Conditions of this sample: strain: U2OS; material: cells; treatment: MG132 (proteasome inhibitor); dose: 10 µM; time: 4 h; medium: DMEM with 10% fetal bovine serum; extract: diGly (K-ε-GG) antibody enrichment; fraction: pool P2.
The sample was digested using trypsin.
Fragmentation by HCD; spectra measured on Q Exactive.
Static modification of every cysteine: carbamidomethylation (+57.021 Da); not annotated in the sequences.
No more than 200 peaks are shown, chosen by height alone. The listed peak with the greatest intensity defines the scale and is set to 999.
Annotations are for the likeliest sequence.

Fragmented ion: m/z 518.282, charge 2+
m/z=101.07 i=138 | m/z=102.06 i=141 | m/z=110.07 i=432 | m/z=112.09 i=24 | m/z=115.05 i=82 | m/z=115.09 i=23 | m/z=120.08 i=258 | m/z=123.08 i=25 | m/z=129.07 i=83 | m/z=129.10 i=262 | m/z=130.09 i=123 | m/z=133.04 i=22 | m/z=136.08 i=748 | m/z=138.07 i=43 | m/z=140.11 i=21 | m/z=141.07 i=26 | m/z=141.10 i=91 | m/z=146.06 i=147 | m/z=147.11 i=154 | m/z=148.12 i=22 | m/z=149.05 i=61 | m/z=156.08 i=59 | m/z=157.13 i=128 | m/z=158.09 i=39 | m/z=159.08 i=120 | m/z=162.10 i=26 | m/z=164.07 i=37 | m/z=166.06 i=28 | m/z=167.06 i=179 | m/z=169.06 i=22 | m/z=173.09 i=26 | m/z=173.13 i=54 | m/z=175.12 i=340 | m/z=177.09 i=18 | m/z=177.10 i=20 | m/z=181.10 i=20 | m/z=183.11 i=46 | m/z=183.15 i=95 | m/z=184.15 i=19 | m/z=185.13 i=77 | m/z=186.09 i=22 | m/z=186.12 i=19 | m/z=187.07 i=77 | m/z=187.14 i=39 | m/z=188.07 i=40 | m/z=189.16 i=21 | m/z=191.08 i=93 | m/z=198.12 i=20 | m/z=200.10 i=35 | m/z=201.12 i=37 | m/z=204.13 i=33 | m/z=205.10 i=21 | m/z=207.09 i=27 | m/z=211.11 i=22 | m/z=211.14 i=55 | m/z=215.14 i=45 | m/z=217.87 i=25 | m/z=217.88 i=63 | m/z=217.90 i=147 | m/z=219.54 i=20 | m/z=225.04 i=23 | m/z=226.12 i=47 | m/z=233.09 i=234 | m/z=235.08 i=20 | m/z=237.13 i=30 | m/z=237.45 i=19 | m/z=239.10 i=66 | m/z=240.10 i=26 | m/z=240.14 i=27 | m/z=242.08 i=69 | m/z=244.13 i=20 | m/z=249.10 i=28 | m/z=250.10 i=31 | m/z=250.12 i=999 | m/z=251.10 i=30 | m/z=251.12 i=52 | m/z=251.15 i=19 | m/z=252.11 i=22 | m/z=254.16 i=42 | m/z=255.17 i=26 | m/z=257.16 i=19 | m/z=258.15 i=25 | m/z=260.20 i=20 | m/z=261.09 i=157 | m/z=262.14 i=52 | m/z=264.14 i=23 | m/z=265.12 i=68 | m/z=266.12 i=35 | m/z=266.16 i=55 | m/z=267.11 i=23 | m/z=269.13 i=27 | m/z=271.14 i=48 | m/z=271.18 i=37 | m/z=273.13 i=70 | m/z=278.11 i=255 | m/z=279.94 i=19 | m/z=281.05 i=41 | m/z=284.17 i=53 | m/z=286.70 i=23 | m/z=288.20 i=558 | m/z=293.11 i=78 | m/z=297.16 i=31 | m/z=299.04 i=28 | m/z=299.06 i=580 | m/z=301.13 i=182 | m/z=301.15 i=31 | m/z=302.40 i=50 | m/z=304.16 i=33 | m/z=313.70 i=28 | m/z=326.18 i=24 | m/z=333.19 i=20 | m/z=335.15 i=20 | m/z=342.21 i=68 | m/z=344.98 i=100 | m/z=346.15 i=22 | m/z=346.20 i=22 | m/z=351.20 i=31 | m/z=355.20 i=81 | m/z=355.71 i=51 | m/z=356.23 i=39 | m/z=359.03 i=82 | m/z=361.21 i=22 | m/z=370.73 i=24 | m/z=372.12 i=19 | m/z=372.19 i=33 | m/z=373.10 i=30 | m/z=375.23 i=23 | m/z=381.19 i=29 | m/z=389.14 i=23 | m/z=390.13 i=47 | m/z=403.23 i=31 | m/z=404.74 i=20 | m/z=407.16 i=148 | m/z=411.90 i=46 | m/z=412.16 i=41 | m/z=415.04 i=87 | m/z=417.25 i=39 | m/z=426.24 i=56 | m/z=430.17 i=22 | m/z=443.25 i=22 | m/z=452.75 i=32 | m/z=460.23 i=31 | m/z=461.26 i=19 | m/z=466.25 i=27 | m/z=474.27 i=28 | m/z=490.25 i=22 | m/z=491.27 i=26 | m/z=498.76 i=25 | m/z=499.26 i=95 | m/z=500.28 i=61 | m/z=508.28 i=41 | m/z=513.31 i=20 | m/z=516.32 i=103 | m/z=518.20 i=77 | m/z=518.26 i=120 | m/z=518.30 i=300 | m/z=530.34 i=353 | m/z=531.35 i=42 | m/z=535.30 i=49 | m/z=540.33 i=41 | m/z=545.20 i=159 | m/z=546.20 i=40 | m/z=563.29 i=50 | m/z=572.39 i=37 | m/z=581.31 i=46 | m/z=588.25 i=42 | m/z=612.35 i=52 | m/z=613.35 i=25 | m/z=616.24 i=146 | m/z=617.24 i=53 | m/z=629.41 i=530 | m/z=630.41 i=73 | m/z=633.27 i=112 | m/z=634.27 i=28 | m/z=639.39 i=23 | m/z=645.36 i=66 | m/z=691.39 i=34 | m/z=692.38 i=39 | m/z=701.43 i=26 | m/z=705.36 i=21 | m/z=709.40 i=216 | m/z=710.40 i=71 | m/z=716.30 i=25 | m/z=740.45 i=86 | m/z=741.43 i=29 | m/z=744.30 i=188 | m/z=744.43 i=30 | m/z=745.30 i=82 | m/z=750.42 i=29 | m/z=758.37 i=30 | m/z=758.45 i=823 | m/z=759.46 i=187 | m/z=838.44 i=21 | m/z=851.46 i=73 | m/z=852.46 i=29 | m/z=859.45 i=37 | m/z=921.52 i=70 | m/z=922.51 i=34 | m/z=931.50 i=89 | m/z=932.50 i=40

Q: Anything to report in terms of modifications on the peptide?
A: Yep: a diglycine remnant of ubiquitin on K5.

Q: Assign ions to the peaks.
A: 102.06: Imm-E; 112.09: Imm-R-NH3; 136.08: Imm-Y; 158.09: y1-NH3; 175.12: y1; 250.12: a2; 251.12: a2 isotope; 261.09: b2-NH3; 265.12: internal YE-CO; 271.18: y2-NH3; 278.11: b2; 288.20: y2; 293.11: internal YE; 342.21: internal VK(gg); 356.23: internal K(gg)L; 370.73: y5-H2O 2+; 389.14: b3-H2O; 390.13: b3-NH3; 407.16: b3; 452.75: y6-NH3 2+; 461.26: y6 2+; 513.31: y3-NH3; 530.34: y3; 531.35: y3 isotope; 629.41: y4; 630.41: y4 isotope; 740.45: y5-H2O; 741.43: y5-NH3; 758.45: y5; 759.46: y5 isotope; 921.52: y6

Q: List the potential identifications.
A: {"NYEVK(gg)LR": "99%"}

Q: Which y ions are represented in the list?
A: y1, y2, y3, y4, y5 and y6.

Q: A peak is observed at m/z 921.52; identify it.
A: Identity of m/z 921.52: y6 - the last 6 residues (YEVKLR), charge 1+.

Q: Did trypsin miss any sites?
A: Zero.

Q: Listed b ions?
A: b2 and b3.